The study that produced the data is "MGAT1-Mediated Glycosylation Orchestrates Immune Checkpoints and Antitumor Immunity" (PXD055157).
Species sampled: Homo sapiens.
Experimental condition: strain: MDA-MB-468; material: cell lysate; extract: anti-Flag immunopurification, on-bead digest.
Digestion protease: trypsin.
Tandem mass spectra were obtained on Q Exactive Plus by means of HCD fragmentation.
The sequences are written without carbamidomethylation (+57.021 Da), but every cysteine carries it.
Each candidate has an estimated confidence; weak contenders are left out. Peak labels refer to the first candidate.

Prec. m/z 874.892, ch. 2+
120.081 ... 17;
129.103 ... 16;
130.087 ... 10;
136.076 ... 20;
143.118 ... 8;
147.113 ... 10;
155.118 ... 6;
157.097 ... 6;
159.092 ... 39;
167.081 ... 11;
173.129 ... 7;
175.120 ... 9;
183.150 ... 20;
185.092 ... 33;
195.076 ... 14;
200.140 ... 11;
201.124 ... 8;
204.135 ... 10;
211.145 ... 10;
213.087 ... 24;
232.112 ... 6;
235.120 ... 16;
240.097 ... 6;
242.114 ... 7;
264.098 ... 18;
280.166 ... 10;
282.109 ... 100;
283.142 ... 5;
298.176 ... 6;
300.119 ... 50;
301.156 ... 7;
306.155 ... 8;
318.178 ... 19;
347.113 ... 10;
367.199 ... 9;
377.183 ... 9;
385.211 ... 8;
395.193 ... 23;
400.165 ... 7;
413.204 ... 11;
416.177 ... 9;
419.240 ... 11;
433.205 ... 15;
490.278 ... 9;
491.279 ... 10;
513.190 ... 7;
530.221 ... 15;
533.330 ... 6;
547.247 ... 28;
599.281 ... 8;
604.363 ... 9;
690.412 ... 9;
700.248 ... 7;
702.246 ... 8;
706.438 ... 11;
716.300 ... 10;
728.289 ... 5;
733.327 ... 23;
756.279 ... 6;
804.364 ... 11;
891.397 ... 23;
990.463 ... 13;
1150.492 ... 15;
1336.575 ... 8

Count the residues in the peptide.
Residues: 15.

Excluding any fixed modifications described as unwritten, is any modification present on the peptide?
No, none to report.

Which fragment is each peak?
282.11: b3-H2O
300.12: b3
159.09: imm W
185.09: a2
547.25: y5
213.09: b2
891.40: y8
395.19: b4-H2O
733.33: y6
318.18: y3
129.10: y1-H2O
530.22: y5-NH3
433.21: y4
1150.49: y10
195.08: b2-H2O
990.46: y9
413.20: b4
804.36: y7
204.14: y2
130.09: y1-NH3
147.11: y1
280.17: internal PSL-H2O
716.30: y6-NH3
416.18: y4-NH3
1336.58: y11
385.21: a4
201.12: internal SL
599.28: b5
173.13: internal SL-CO
298.18: internal PSL

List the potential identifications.
* DPSLWCVSAWNDNGK	very high, 99%

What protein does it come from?
Alpha-1,3-mannosyl-glycoprotein 2-beta-N-acetylglucosaminyltransferase (MGAT1, P26572), residues 232 to 246.

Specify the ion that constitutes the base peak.
m/z 282.109 is labelled b3-H2O, which refers to the first 3 residues (DPS), charge 1+ after loss of water.